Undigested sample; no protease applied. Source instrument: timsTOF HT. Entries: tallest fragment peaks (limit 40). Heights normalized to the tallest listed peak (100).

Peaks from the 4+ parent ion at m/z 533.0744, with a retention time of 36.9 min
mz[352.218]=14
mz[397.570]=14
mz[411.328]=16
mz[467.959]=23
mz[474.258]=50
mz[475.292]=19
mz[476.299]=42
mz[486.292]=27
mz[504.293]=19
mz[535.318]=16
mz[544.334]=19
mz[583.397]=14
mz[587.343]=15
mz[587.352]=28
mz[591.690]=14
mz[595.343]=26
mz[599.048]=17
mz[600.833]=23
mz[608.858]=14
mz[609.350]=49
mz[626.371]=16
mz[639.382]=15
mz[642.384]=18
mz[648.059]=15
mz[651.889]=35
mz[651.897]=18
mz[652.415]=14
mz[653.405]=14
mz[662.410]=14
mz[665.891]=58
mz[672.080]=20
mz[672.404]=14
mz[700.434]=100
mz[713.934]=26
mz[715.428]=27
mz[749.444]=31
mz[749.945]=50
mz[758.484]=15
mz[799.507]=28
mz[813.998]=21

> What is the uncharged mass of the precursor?
Applying (m/z − 1.00728) × 4 yields 2128.268 Da.

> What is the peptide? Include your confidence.
RVTFKANRPFLVLIREVA 99%

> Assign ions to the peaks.
b6++ (352.22) | a4+ (476.30) | b4+ (504.29) | y5+ (587.35) | y15+++ (591.69) | b10-NH3++ (600.83) | b10++ (609.35) | b11++ (665.89) | y6+ (700.43) | y12++ (713.93) | b12++ (715.43) | y13++ (749.44) | y13++ M+1 (749.95) | y7+ (799.51)

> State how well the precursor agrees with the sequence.
The mass error is +2.4 ppm, as the calculated m/z is 533.0731.